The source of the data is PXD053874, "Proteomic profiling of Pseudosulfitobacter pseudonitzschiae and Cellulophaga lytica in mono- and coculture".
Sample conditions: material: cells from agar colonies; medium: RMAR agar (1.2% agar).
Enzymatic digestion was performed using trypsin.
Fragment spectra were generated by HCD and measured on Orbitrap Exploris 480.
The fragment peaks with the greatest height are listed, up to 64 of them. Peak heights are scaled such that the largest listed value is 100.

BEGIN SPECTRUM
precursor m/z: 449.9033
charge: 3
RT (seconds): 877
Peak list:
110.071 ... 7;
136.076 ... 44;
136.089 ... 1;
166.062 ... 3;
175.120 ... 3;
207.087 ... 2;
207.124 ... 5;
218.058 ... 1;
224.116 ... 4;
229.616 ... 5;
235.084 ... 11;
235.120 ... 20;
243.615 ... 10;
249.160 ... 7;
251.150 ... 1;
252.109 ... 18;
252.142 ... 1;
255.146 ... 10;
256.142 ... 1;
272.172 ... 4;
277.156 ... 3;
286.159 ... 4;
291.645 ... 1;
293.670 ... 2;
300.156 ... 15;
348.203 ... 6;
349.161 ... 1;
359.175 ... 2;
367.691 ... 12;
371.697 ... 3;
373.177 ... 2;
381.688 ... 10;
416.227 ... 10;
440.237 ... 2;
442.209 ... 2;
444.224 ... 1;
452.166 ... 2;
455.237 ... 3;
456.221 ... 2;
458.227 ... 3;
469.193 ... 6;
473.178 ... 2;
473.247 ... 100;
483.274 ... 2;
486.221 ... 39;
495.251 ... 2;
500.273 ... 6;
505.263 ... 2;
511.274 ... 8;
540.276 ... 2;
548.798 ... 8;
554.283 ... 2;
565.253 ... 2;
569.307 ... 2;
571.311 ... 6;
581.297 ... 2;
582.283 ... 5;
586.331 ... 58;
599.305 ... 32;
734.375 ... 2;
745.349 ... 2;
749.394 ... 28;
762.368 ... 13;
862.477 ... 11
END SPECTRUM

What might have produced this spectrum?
{"NHPHLYLGGSPR": "99%"}

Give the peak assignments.
110.071 H immonium, 136.076 Y immonium, 175.120 y1, 207.124 int. HP-CO, 224.116 a2, 235.084 b2-NH3, 235.120 int. HP, 243.615 b4++, 249.160 int. LY-CO, 251.150 int. HL, 252.109 b2, 255.146 y2-NH3, 272.172 y2, 277.156 int. LY, 291.645 b5-NH3++, 293.670 y6++, 300.156 b5++, 348.203 int. PHL, 349.161 b3, 373.177 b6-NH3++, 381.688 b6++, 416.227 y4, 444.224 precursor-NH3+++, 455.237 y5-H2O, 456.221 y5-NH3, 458.227 b8-NH3++, 469.193 b4-NH3, 473.247 y5, 486.221 b4, 495.251 b9++, 500.273 y9++, 548.798 y10++, 569.307 y6-NH3, 571.311 a5, 581.297 b5-H2O, 582.283 b5-NH3, 586.331 y6, 599.305 b5, 734.375 a6, 745.349 b6-NH3, 749.394 y7, 762.368 b6, 862.477 y8

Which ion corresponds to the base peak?
The annotation at m/z 473.247 is y5, which stands for the last 5 residues (GGSPR), charge 1+.